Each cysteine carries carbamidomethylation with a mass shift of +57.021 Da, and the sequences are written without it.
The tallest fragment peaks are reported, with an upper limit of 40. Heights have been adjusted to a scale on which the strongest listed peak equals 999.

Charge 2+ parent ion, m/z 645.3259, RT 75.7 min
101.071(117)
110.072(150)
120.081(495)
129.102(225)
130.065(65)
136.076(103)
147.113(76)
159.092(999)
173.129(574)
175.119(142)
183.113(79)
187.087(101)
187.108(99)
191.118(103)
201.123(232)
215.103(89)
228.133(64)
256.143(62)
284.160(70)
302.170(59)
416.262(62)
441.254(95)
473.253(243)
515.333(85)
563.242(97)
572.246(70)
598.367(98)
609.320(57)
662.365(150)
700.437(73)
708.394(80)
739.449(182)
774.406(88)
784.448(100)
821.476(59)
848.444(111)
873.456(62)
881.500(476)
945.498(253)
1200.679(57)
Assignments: 175.119 is y1; 416.262 is y3; 515.333 is y4; 662.365 is y5; 848.444 is y6; 945.498 is y7; 473.253 is y7^2; 598.367 is y5-CH4SO; 784.448 is y6-CH4SO; 881.500 is y7-CH4SO; 441.254 is y7-CH4SO^2; 101.071 is imm(Q); 159.092 is imm(W)
What it could be:
1) SAWPWM(+15.99)VQLR 99%
Mods: oxidation on M6
Monoisotopic mass: 1288.6387 Da
Error: -1.1 ppm
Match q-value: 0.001
Taxon: Dreissena polymorpha

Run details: The sample under study is from Dreissena polymorpha. Enzymatic digestion was performed using trypsin. The instrument used was Q Exactive HF.